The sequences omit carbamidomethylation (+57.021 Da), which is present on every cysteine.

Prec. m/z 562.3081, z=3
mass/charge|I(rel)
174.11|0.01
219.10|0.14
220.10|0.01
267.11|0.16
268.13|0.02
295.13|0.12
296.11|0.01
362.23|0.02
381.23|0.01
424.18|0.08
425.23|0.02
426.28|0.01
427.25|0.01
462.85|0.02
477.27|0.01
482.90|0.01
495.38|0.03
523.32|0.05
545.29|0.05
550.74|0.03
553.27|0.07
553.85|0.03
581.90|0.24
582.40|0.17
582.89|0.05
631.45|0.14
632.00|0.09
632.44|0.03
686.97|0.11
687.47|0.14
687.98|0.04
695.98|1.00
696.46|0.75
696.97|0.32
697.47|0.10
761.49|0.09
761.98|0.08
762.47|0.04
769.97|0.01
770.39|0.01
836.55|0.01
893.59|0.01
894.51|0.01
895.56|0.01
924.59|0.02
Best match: YMEVPGHVAEAIIKK, probability 0.90
PTMs: none
Formula: C77H125N19O21S
Mass error: +0.4 ppm
Bonds covered: 3 of 14
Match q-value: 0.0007
Source protein: Elongation factor G (fusA, A0A1E7YXP9)
Residues the ladder does not order: Y1-M2, P5-K15
Annotated peaks:
mz,ion
695.98,y13++
581.90,y11++
267.11,a2
631.45,y12++
295.13,b2
686.97,y13-H2O++
424.18,b3
523.32,b4
425.23,b3 M+1

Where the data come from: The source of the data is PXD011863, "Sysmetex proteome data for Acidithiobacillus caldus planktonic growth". The sample was sourced from Acidithiobacillus caldus. Sample details: material: planktonic cells. Digested with trypsin. Mass spectrometer used: LTQ Orbitrap Elite. Fragments were measured at unit resolution, so match them within 0.5 m/z.